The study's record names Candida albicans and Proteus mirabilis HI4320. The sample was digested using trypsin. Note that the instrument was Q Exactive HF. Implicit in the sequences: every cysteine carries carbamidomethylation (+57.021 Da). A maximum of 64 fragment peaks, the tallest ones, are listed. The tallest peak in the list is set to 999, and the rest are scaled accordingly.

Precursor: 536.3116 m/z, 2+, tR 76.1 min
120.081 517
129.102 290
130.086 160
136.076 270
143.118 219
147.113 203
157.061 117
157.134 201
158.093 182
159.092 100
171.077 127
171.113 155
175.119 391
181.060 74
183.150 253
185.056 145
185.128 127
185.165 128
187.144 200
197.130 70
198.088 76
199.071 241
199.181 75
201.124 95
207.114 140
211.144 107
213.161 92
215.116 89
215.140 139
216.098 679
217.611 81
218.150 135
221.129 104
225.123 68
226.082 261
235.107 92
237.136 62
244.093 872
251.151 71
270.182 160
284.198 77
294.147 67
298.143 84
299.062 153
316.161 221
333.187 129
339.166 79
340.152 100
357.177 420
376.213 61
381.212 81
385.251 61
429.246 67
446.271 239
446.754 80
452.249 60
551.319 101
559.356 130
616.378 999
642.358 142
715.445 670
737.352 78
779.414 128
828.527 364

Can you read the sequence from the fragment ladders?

The precursor, m/z 536.3116 with charge state 2+, has neutral mass 1070.609 Da.

Starting from water plus a proton (19.018), the y series reads from the C-terminus:
y1 175.119: +156.101 = R
y3 333.187: +158.068 = a gap, perhaps A + S, or G + T
y4 446.271: +113.084 = L/I
y5 559.356: +113.085 = L/I
y6 616.378: +57.022 = G
y7 715.445: +99.067 = V
y8 828.527: +113.082 = L/I
Delta (MH+ - last y): 243.09 = a gap, perhaps D + Q, or E + N, or G + W

b ions, from the N-terminus, starting at a proton (1.007):
b2 244.093: +243.086 = a gap, perhaps D + Q, or E + N, or G + W
b3 357.177: +113.084 = L/I

What the steps support is {243.086}LVGLL{158.068}R; they leave the rest open. L is written for L/I.

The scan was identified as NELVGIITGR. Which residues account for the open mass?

243.086: NE, 243.086 by calculation
158.068: TG, 158.069 by calculation
Whole peptide: calculated 1070.608 Da, measured 1070.609.

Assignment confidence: firm
Peak labels: internal GI-CO = 143.118; y1-NH3 = 158.093; internal GI = 171.113; y1 = 175.119; internal LV-CO = 185.165; internal IT-CO = 187.144; internal IT-H2O = 197.130; internal LV = 213.161; y2-NH3 = 215.116; internal IT = 215.140; a2 = 216.098; b2-H2O = 226.082; b2 = 244.093; internal LVG = 270.182; internal GII = 284.198; y3-NH3 = 316.161; y3 = 333.187; b3-H2O = 339.166; b3-NH3 = 340.152; b3 = 357.177; y4-NH3 = 429.246; y4 = 446.271; y5 = 559.356; y6 = 616.378; y7 = 715.445; y8 = 828.527